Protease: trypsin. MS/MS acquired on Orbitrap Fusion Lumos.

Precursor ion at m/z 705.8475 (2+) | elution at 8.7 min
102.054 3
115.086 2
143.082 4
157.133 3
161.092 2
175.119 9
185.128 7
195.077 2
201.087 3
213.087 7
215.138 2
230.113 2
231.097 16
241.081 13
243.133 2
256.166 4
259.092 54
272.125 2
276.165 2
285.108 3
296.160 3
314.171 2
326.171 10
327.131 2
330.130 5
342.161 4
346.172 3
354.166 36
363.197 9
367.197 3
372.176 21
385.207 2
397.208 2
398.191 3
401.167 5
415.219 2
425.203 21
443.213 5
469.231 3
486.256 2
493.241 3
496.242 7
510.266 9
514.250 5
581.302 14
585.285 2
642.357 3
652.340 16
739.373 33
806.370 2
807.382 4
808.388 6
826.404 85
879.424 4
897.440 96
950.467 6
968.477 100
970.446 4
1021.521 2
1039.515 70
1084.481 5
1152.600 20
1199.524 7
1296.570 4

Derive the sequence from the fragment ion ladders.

The neutral mass is 1409.680 Da for the 2+ precursor at m/z 705.8475.

From a start of water plus a proton (19.018), the y ions read from the C-terminal end:
y1 175.119: +156.101 = R
y2 276.165: +101.046 = T
y3 363.197: +87.032 = S
y4 510.266: +147.069 = F
y5 581.302: +71.036 = A
y6 652.340: +71.038 = A
y7 739.373: +87.033 = S
y8 826.404: +87.031 = S
y9 897.440: +71.036 = A
y10 968.477: +71.037 = A
y11 1039.515: +71.038 = A
y12 1152.600: +113.085 = L/I
The gap from the last y ion to the whole peptide (MH+) is 258.09, which corresponds to possibly E + E

b ions in order from the N-terminus, measured from a proton (1.007):
b2 259.092: +258.085 = possibly E + E
b3 372.176: +113.084 = L/I
b4 443.213: +71.037 = A
b5 514.250: +71.037 = A
b6 585.285: +71.035 = A

The steps fix [258.085]LAAASSAAFSTR, where a mass stands for residues that they leave open. L is written for L/I.

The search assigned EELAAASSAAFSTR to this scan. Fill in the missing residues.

258.085: EE, 258.085 by calculation
Its calculated mass is 1409.679 Da, and the precursor gives 1409.680.

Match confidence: 0.99
Peak identities: 175.119 y1, 276.165 y2, 363.197 y3, 510.266 y4, 581.302 y5, 652.340 y6, 739.373 y7, 826.404 y8, 897.440 y9, 968.477 y10, 1039.515 y11, 1152.600 y12, 259.092 b2, 372.176 b3, 443.213 b4, 514.250 b5, 585.285 b6, 346.172 y3-NH3, 493.241 y4-NH3, 808.388 y8-H2O, 879.424 y9-H2O, 950.467 y10-H2O, 241.081 b2-H2O, 354.166 b3-H2O, 425.203 b4-H2O, 496.242 b5-H2O, 102.054 a1, 231.097 a2, 415.219 a4, 486.256 a5, 115.086 int(AA-CO), 143.082 int(AA), 157.133 int(LA-CO), 185.128 int(LA), 215.138 int(EL-CO), 230.113 int(AAS), 243.133 int(EL), 256.166 int(LAA), 296.160 int(ELA-H2O), 314.171 int(ELA), 385.207 int(ELAA)